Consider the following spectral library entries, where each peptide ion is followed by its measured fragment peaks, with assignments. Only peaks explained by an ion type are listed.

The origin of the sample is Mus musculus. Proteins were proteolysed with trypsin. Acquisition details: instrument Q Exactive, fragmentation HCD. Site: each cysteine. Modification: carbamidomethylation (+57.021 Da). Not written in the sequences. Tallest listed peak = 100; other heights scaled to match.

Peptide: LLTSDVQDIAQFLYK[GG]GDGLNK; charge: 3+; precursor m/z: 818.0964
199.180 / 100 "a2"
200.102 / 6 "internal AQ"
215.139 / 6 "internal LT"
227.175 / 47 "b2"
261.155 / 22 "y2"
286.103 / 5 "internal TSD-H2O"
304.114 / 19 "internal TSD"
328.222 / 9 "b3"
357.177 / 6 "internal QDI"
403.179 / 7 "internal TSDV"
428.213 / 6 "internal QDIA"
431.261 / 22 "y4"
512.269 / 6 "b5-H2O"
603.308 / 48 "y6"
845.441 / 29 "y7"
1008.503 / 57 "y8"
1121.589 / 34 "y9"
1268.658 / 36 "y10"
1379.703 / 7 "y11-NH3"
1396.710 / 16 "y11"
1467.758 / 41 "y12"
1695.869 / 16 "y14"
Chance of being right: 99%

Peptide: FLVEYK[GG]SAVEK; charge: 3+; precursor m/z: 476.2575
102.055 / 4 "immonium E"
120.081 / 100 "immonium F"
129.102 / 10 "y1-H2O"
130.086 / 6 "y1-NH3"
136.075 / 7 "immonium Y"
147.113 / 14 "y1"
185.165 / 13 "internal LV-CO"
201.123 / 17 "internal VE-CO"
213.160 / 5 "internal LV"
229.118 / 18 "internal VE"
233.165 / 57 "a2"
258.145 / 13 "y2-H2O"
261.160 / 28 "b2"
276.155 / 9 "y2"
360.227 / 3 "b3"
375.225 / 7 "y3"
446.260 / 7 "y4"
469.751 / 10 "y7 2+"
525.265 / 7 "y8-H2O 2+"
533.293 / 30 "y5"
583.808 / 3 "y9 2+"
775.434 / 7 "y6"
938.494 / 15 "y7"
1067.537 / 9 "y8"
Chance of being right: 99%

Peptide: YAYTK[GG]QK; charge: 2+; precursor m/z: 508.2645
84.081 / 40 "immonium K-NH3"
129.102 / 10 "y1-H2O"
136.076 / 100 "immonium Y"
147.112 / 5 "y1"
207.113 / 47 "a2"
235.108 / 24 "b2"
257.162 / 2 "y2-H2O"
258.146 / 3 "y2-NH3"
275.173 / 3 "y2"
344.193 / 2 "internal TK[GG]"
382.209 / 2 "y5-H2O 2+"
517.312 / 10 "y3"
618.360 / 18 "y4"
781.420 / 30 "y5"
852.454 / 16 "y6"
Chance of being right: 99%

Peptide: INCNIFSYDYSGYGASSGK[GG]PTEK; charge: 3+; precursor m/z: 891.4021
228.134 / 18 "b2"
275.081 / 47 "internal NC"
388.164 / 18 "b3"
389.126 / 11 "internal NCN"
474.260 / 100 "y4"
485.177 / 10 "b4-NH3"
502.205 / 30 "b4"
615.289 / 13 "b5"
773.405 / 16 "y6"
860.448 / 34 "y7"
947.486 / 66 "y8"
1018.508 / 17 "y9"
1029.463 / 12 "y18 2+"
1075.537 / 74 "y10"
1238.595 / 14 "y11"
1295.620 / 19 "y12"
1382.656 / 19 "y13"
Chance of being right: 99%

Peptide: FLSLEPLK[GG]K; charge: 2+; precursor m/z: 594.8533
84.045 / 4 "immonium E-H2O"
84.081 / 42 "immonium K-NH3"
86.097 / 83 "immonium L/I"
102.055 / 4 "immonium E"
120.081 / 100 "immonium F"
129.102 / 18 "y1-H2O"
130.086 / 3 "y1-NH3"
147.113 / 10 "y1"
173.128 / 16 "internal LS-CO"
201.123 / 19 "internal LS"
233.165 / 80 "a2"
243.135 / 3 "internal LE"
261.159 / 31 "b2"
330.183 / 12 "b3-H2O"
348.193 / 13 "b3"
389.249 / 15 "y2"
453.282 / 13 "internal PLK[GG]"
599.387 / 73 "y4"
710.421 / 16 "y5-H2O"
728.429 / 16 "y5"
782.437 / 4 "b7-H2O"
841.510 / 14 "y6"
928.548 / 53 "y7"
Chance of being right: 99%